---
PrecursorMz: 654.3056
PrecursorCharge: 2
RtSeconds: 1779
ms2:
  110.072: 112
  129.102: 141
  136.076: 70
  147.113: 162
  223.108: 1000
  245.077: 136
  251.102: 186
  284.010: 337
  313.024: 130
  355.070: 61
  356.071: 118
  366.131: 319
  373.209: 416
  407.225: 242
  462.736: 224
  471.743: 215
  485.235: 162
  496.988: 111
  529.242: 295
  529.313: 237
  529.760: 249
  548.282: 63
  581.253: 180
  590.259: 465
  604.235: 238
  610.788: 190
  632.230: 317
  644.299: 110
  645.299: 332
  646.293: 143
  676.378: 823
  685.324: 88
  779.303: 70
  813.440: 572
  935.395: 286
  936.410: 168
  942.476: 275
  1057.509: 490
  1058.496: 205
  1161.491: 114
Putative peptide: SYDEHFRPEK, 99%
Modifications: none
Calculated mass: 1306.5942 Da
Mass error: +1.9 ppm
Explained intensity: 73%
Cleavages seen: 8 of 9
Protein: Protein FAM228A (FAM228A, Q86W67)
Protein positions: 8-17
Observed mass: 1306.597 Da
Peak identities: Imm-H 110.072, y1-H2O 129.102, Imm-Y 136.076, y1 147.113, a2 223.108, int(DE) 245.077, b2 251.102, b3 366.131, y3 373.209, y6(2+) 407.225, y7-H2O(2+) 462.736, y7(2+) 471.743, y4 529.313, b9(2+) 581.253, a5 604.235, y9(2+) 610.788, b5 632.230, precursor-H2O(2+) 645.299, y5 676.378, b6 779.303, y6 813.440, b7 935.395, y7 942.476, y8 1057.509, b9 1161.491

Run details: The specimen is from Homo sapiens. The fragmentation method was HCD.